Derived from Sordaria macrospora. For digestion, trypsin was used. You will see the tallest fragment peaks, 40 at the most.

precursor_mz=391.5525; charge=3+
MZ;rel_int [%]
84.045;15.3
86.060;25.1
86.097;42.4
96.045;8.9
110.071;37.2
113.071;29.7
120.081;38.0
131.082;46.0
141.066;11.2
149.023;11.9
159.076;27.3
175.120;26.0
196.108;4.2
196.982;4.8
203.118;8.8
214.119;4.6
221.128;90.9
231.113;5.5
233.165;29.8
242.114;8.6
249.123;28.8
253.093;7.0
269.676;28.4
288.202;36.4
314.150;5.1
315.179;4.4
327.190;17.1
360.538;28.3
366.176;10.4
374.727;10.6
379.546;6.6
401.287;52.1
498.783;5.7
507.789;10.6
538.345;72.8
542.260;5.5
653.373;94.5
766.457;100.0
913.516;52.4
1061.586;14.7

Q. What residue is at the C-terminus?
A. R (arginine).

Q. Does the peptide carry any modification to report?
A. Nope.

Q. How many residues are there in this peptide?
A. Length: 10 residues.

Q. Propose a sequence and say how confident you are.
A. GTTFIDHLLR
Estimated probability: 99%
Competing matches: none in contention

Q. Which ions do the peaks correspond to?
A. imm L/I (86.097), imm H (110.071), imm F (120.081), a2 (131.082), b2-H2O (141.066), b2 (159.076), y1 (175.120), internal TF-CO (221.128), internal TF-H2O (231.113), b3-H2O (242.114), internal TF (249.123), internal DH (253.093), y4^2 (269.676), y2 (288.202), y5^2 (327.190), internal IDH (366.176), y6-H2O^2 (374.727), y3 (401.287), y8-H2O^2 (498.783), y8^2 (507.789), y4 (538.345), y5 (653.373), y6 (766.457)

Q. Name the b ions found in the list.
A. b2.

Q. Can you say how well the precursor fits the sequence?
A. The m/z calculates to 391.5523, so the error is +0.6 ppm.

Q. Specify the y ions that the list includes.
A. y1, y2, y3, y4, y5, y6 and y8.

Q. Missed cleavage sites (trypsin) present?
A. Count: 0.